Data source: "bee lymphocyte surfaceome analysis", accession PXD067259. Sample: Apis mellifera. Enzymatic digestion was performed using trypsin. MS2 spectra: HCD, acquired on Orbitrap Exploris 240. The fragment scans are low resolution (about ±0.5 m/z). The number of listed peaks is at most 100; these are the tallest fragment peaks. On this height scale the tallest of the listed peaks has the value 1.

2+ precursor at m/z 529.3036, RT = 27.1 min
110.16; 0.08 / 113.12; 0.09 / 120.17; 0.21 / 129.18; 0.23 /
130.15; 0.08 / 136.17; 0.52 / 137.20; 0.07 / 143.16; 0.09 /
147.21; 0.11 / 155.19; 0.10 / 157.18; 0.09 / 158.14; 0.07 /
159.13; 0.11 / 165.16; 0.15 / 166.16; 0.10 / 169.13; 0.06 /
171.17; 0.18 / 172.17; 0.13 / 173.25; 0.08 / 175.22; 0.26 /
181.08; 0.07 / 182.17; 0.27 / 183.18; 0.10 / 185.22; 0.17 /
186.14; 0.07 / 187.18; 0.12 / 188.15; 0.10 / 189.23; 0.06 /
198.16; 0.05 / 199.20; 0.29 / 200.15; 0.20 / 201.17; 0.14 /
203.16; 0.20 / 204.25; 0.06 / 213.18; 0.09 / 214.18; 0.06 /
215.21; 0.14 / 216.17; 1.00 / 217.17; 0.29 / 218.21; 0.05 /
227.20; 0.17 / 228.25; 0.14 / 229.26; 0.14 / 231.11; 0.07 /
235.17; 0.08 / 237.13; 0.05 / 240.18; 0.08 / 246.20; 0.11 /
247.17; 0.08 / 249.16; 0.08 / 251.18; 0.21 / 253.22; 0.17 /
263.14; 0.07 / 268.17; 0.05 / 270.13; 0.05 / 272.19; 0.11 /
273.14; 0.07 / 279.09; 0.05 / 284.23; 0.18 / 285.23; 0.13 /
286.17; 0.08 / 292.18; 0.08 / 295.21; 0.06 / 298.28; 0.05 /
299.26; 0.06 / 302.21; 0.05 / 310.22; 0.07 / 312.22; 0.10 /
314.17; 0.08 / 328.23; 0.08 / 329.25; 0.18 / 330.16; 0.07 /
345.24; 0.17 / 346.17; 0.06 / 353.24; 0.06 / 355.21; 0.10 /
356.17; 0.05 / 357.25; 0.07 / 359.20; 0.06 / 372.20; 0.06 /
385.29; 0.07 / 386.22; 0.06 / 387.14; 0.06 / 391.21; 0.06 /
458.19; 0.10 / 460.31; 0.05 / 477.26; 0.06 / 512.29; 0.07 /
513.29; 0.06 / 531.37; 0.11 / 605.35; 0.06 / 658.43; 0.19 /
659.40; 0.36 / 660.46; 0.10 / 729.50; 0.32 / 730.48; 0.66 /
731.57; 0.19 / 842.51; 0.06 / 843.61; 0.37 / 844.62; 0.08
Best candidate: TNIAEALVAR
Confidence: almost certain, 99%
Could also be: none in contention
PTMs: none
Molecular formula: C45H80N14O15
Precursor error: -0.1 ppm
Bonds covered: 6 of 9
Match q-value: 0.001
Protein match: Staphylococcal nuclease domain-containing protein 1 (LOC552259, A0A7M7R8D2)
Position in protein: 429-438
Species: Apis mellifera
Fragment assignments: {"y(1)-H2O": 157.18, "y(1)": 175.22, "b(2)-H2O": 198.16, "b(2)-NH3": 199.20, "b(2)": 216.17, "y(2)": 246.20, "b(3)-NH3": 312.22, "y(3)-NH3": 328.23, "b(3)": 329.25, "y(3)": 345.24, "a(4)": 372.20, "y(6)": 658.43, "y(7)": 729.50, "y(8)": 842.51}